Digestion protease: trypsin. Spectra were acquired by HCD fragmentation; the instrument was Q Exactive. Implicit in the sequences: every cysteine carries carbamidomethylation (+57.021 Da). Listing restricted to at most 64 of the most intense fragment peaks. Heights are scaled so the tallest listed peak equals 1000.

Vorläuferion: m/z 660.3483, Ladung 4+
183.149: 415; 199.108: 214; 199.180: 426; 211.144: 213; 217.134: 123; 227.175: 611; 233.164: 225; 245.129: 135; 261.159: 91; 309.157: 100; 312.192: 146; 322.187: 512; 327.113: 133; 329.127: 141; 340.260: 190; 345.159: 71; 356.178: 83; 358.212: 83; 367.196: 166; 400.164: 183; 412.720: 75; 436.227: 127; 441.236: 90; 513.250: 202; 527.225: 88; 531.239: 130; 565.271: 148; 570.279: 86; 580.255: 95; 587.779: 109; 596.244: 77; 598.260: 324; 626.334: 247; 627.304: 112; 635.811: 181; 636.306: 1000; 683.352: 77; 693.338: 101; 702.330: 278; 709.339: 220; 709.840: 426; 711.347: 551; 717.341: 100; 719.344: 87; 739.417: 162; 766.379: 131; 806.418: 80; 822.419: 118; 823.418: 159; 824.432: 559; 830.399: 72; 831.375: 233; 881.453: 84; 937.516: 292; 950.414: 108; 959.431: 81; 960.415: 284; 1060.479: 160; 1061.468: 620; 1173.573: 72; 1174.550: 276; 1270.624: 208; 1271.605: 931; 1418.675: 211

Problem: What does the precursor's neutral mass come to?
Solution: That works out to 2637.364 Da: (m/z − 1.00728) × 4.

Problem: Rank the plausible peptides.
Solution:
#1 AVPTPACALLLLFPLTEQ[Deamidated]HENFR (0.98)

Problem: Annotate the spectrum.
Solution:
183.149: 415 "int PL-CO"; 199.108: 214 "int PT"; 199.180: 426 "int LL-CO"; 211.144: 213 "int PL"; 217.134: 123 "int FP-CO"; 227.175: 611 "int LL"; 233.164: 225 "int LF-CO"; 245.129: 135 "int FP"; 261.159: 91 "int LF"; 309.157: 100 "n/a"; 312.192: 146 "int PLT"; 322.187: 512 "y(2)"; 327.113: 133 "n/a"; 329.127: 141 "int PAC"; 340.260: 190 "int LLL"; 345.159: 71 "int CAL"; 356.178: 83 "n/a"; 358.212: 83 "int LFP"; 367.196: 166 "int PTPA"; 400.164: 183 "int PACA"; 412.720: 75 "n/a"; 436.227: 127 "y(3)"; 441.236: 90 "int PLTE"; 513.250: 202 "int PACAL"; 527.225: 88 "int PTPAC"; 531.239: 130 "y(8)++"; 565.271: 148 "y(4)"; 570.279: 86 "int PLTEQ[Deamidated]"; 580.255: 95 "n/a"; 587.779: 109 "y(9)++"; 596.244: 77 "n/a"; 598.260: 324 "n/a"; 626.334: 247 "int PACALL"; 627.304: 112 "y(10)-H2O++"; 635.811: 181 "n/a"; 636.306: 1000 "y(10)++"; 683.352: 77 "n/a"; 693.338: 101 "n/a"; 702.330: 278 "y(5)"; 709.339: 220 "n/a"; 709.840: 426 "y(11)++"; 711.347: 551 "n/a"; 717.341: 100 "n/a"; 719.344: 87 "n/a"; 739.417: 162 "n/a"; 766.379: 131 "y(12)++"; 806.418: 80 "n/a"; 822.419: 118 "n/a"; 823.418: 159 "y(21)+++"; 824.432: 559 "n/a"; 830.399: 72 "n/a"; 831.375: 233 "y(6)"; 881.453: 84 "b(9)"; 937.516: 292 "n/a"; 950.414: 108 "n/a"; 959.431: 81 "n/a"; 960.415: 284 "y(7)"; 1060.479: 160 "n/a"; 1061.468: 620 "y(8)"; 1173.573: 72 "n/a"; 1174.550: 276 "y(9)"; 1270.624: 208 "n/a"; 1271.605: 931 "y(10)"; 1418.675: 211 "y(11)"

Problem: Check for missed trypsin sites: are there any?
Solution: None were missed.